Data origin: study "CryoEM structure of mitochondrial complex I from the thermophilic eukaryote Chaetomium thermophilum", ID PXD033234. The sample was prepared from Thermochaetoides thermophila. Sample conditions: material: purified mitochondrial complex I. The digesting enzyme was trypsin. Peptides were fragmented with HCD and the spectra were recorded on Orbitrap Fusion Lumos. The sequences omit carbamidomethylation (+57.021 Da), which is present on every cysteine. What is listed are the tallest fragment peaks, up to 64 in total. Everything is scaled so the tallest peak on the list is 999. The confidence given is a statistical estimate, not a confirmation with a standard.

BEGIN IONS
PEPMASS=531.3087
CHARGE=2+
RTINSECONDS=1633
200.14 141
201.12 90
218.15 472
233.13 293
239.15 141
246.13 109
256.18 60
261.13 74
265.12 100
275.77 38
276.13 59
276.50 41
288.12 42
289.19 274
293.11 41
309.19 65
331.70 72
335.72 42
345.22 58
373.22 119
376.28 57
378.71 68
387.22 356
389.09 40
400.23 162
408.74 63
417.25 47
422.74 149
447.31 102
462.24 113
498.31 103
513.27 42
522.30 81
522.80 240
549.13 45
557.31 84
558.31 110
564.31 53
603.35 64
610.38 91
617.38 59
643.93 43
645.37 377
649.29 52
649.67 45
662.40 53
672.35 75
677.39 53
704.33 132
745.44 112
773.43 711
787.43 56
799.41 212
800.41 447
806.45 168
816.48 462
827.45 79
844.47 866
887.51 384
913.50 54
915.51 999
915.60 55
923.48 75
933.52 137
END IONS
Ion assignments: b8+ 915.51, b7+ 844.47, b6+ 773.43, y2+ 218.15, a7+ 816.48, a8+ 887.51, b5+ 645.37, b6++ 387.22, y3+ 289.19, prec-NH3++ 522.80, y7+ 806.45, b7++ 422.74, y2-H2O+ 200.14, b2-NH3+ 239.15, a6+ 745.44, b4+ 498.31, y2-NH3+ 201.12, prec-H2O++ 522.30, b7-NH3+ 827.45, b6-NH3++ 378.71, b2+ 256.18, int. FQ 276.13, a5+ 617.38, y5+ 564.31, y6+ 677.39, y4+ 417.25
Best candidate: VRELFQAAK [99%]
Formula: C48H80N14O13 | Calculated monoisotopic mass: 1060.6029 Da | Mass error: -0.1 ppm | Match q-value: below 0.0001 | Organism: Chaetomium thermophilum | Precursor neutral mass: 1060.603 Da | Order not shown by the fragments: V1-R2